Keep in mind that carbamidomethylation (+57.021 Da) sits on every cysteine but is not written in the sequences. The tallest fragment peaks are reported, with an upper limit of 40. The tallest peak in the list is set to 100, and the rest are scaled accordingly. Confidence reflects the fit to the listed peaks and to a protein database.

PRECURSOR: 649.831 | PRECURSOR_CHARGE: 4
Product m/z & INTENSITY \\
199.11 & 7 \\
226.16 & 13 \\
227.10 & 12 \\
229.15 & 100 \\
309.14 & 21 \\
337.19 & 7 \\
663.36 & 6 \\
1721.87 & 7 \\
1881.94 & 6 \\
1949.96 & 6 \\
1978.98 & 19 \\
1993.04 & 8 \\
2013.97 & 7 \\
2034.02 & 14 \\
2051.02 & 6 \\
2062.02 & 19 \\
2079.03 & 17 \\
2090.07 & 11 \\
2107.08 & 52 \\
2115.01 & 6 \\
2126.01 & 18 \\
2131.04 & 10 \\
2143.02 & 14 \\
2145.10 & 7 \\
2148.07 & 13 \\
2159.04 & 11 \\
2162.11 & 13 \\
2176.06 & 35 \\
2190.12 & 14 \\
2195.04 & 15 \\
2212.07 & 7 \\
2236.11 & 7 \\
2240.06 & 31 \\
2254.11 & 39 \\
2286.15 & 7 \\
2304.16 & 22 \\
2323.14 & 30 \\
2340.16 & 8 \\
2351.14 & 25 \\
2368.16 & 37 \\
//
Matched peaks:
229.15: y2 +PL
226.16: b2 +KP
663.36: b11++
1993.04: b17
2107.08: b18 +N
2254.11: b19 +M[Oxidation]
2368.16: b20 +N
337.19: b3-H2O
2090.07: b18-NH3
2190.12: b19-CH4SO
2236.11: b19-H2O
2304.16: b20-CH4SO
2351.14: b20-NH3
2340.16: a20
199.11: internal PE-CO
227.10: internal PE
Proposed peptide: KPELDLSREKELGDRPENM[Oxidation]NPL
Confidence: 90%
Protein match: Nucleolar GTP-binding protein 2 (ngp-1, Q9XXN4)
Location: 191-212
Observed mass: 2595.295 Da

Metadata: The material is from Caenorhabditis elegans. Sample details: strain: syp-4::ha(ie29); gfp::cosa-1(meIs8); genotype: HA-tagged SYP-4, GFP-tagged COSA-1; material: meiotic nuclei from germline; time: young adult (48 hours after L1); medium: peptone-enriched nematode growth medium with E. coli OP50; treatment: bait: anti-HA antibody (SYP-4::HA); extract: anti-HA immunoprecipitation, in-gel digestion. Proteins were proteolysed with chymotrypsin.